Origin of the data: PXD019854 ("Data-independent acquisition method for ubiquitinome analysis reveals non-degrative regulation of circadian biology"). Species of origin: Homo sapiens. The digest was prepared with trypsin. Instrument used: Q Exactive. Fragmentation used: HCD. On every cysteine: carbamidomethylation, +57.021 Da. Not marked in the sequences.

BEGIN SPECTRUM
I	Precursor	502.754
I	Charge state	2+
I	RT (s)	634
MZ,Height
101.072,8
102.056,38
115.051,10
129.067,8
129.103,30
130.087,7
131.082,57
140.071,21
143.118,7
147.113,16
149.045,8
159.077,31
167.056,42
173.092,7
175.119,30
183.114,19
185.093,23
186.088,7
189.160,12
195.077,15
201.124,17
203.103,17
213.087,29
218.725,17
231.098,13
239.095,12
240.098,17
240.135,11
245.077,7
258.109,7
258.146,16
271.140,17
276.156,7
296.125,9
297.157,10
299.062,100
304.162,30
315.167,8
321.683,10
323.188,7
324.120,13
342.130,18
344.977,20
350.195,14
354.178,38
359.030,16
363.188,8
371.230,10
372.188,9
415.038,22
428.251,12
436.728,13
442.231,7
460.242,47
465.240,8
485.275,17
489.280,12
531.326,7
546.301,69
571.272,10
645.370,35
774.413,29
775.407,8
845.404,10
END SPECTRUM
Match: ETEVK[GG]ER 0.99
Calculated monoisotopic mass: 1003.4934 Da
Intensity explained: 26%
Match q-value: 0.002
Taxon: Homo sapiens
Residues the ladder does not order: E1-T2
Ion assignments:
m/z 102.06: a(1)
m/z 175.12: y(1)
m/z 203.10: a(2)
m/z 213.09: b(2)-H2O
m/z 231.10: b(2)
m/z 304.16: y(2)
m/z 323.19: y(4)++
m/z 342.13: b(3)-H2O
m/z 546.30: y(3)
m/z 645.37: y(4)
m/z 774.41: y(5)